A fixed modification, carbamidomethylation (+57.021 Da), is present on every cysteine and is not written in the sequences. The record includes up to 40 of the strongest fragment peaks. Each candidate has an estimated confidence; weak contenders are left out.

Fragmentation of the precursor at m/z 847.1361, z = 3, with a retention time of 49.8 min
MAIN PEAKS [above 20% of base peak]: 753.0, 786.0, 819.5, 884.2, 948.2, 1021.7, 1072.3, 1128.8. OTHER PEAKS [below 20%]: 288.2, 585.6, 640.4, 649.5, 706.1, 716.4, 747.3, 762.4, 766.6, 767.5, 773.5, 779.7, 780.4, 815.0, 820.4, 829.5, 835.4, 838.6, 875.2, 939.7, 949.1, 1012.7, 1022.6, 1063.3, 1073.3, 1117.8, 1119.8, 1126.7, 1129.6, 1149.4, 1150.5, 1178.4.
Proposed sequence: LAVLTFQENLIQTHSQLSLDIR - 0.99
Modifications: none
Calculated mass: 2538.3806 Da
Error: +2.3 ppm
Matched intensity: 72%
Measured neutral mass: 2538.386 Da
Order not shown by the fragments: L1-A2, Q12-Q16, L17-D20, I21-R22
Explained peaks: 288.2 = y2, 716.4 = y6, 649.5 = y11²⁺, 706.1 = y12²⁺, 762.4 = y13²⁺, 819.5 = y14²⁺, 884.2 = y15²⁺, 948.2 = y16²⁺, 1021.7 = y17²⁺, 1072.3 = y18²⁺, 1128.8 = y19²⁺, 753.0 = y19³⁺, 1178.4 = y20²⁺, 786.0 = y20³⁺, 773.5 = b7, 1126.7 = b20²⁺, 640.4 = y11-H2O²⁺, 875.2 = y15-H2O²⁺, 1063.3 = y18-H2O²⁺, 1119.8 = y19-H2O²⁺, 1117.8 = b20-H2O²⁺

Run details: The sample: run type: standard; material: synthetic tryptic peptide pool. Instrument = Orbitrap Fusion ETD; fragmentation = CID. Low-resolution MS/MS; allow 0.5 m/z on fragment masses. No biological sample was used; the peptides were synthesised.